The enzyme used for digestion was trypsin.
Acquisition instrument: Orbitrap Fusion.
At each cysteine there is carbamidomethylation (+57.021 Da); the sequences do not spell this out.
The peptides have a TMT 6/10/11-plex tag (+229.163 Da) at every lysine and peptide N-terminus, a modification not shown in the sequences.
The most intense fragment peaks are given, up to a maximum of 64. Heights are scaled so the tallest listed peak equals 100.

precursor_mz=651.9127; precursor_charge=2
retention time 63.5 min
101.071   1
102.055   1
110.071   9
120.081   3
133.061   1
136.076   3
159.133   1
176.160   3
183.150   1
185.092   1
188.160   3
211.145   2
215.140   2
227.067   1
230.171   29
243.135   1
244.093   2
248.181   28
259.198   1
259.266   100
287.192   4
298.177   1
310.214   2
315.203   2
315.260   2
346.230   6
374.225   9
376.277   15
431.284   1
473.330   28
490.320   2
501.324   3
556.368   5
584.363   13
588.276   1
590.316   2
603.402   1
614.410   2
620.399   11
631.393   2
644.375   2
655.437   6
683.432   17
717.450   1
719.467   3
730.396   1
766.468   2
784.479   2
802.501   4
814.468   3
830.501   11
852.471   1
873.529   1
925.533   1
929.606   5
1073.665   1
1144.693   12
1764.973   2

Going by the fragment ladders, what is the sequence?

The 2+ precursor at m/z 651.9127 corresponds to a neutral mass of 1301.811 Da.

y ions: C-terminus first, starting mass water plus a proton (19.018):
y1 376.277: +357.259 = K(+229.16)
y2 473.330: +97.053 = P
y3 620.399: +147.069 = F
y4 719.467: +99.068 = V
y6 929.606: +210.139 = a gap consistent with L/I + P
From the last y ion to the intact peptide (MH+): 373.21 = a gap consistent with G + S, after taking off the terminal +229.16

b fragments, read from the N-terminus, starting with one proton (1.007):
b1 287.192: +286.185 = G with the terminal +229.16
b2 374.225: +87.033 = S
b4 584.363: +210.138 = a gap consistent with L/I + P
b5 683.432: +99.069 = V
b6 830.501: +147.069 = F
How far from the last b ion to MH+ minus water? 454.31 = a gap consistent with K(+229.16) + P

The steps fix GS<gap 210.138>VFPK, where a mass stands for residues that they leave open.

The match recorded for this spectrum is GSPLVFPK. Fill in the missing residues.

- PL: calculated 210.137, observed 210.138
Total: 1301.811 Da calculated, 1301.811 Da from the precursor.

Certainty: 99%
Explained peaks: 230.171 tag ion | 473.330 y2 | 683.432 b5 | 376.277 y1 | 584.363 b4 | 620.399 y3 | 830.501 b6 | 374.225 b2 | 655.437 a5 | 346.230 a2 | 556.368 a4 | 929.606 y6 | 802.501 a6 | 287.192 b1 | 120.081 immonium F | 719.467 y4 | 310.214 internal PLV | 259.198 a1 | 298.177 internal SPL